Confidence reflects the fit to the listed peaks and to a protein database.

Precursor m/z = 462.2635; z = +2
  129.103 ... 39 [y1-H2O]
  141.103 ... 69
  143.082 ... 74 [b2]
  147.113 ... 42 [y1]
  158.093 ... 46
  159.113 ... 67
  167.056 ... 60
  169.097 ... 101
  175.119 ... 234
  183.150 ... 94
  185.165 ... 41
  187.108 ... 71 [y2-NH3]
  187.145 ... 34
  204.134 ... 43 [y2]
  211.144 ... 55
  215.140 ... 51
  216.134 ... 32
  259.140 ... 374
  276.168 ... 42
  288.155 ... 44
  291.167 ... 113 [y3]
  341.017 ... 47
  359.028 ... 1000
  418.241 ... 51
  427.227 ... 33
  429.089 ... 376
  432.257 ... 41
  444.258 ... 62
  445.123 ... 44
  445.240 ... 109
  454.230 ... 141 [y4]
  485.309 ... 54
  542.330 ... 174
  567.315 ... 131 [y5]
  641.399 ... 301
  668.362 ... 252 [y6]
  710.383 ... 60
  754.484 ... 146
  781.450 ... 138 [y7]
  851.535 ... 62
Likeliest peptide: AALTLYSGK
Posterior probability: 0.99
Alternative assignments: none
Modifications: none | Calculated mass: 922.5124 Da | Bond coverage: 7 of 8 | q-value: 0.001 | Taxon: Trichoplusia ni | Neutral mass: 922.512 Da

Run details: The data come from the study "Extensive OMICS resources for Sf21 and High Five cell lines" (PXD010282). Organisms in this study: Spodoptera frugiperda and Trichoplusia ni. The sample: strain: High Five; material: cells; extract: tryptic peptides, high pH reversed-phase prefractionated; method: MaxQuant Andromeda peak list, HCD FTMS. Proteolysis was carried out with trypsin. The software merged each recognised isotope cluster into one peak at charge 1.